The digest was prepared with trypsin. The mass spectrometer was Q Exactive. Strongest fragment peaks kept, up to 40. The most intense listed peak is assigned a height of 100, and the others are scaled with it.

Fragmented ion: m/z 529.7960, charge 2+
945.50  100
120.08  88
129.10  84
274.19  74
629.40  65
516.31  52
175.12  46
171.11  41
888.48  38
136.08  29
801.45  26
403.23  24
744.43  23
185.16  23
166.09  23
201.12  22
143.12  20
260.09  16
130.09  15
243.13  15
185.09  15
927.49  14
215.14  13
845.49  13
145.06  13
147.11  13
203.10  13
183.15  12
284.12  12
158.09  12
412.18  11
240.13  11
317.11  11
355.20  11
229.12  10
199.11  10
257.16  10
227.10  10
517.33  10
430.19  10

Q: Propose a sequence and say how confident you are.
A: IGSGDIIEVR - firm, 99%

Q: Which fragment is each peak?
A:
143.12: a2
145.06: GS internal
158.09: y1-NH3
171.11: b2
175.12: y1
201.12: DI-CO internal
215.14: IE-CO internal
229.12: DI internal
240.13: b3-H2O
243.13: IE internal
257.16: y2-NH3
260.09: SGD internal
274.19: y2
317.11: GSGD internal
403.23: y3
412.18: b5-H2O
430.19: b5
516.31: y4
629.40: y5
744.43: y6
801.45: y7
888.48: y8
927.49: y9-H2O
945.50: y9

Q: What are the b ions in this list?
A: b2 and b5.

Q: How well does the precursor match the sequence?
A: Error in ppm: +0.6 (calculated m/z 529.7957).

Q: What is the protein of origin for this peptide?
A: Fimbrin (AA0117_g4991, A0A4Q4NKE8, Alternaria alternata), residues 238 to 247; the same sequence is also encoded elsewhere (other genes: 3).

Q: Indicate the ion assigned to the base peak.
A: That peak, m/z 945.50, is y9: the last 9 residues (GSGDIIEVR), charge 1+.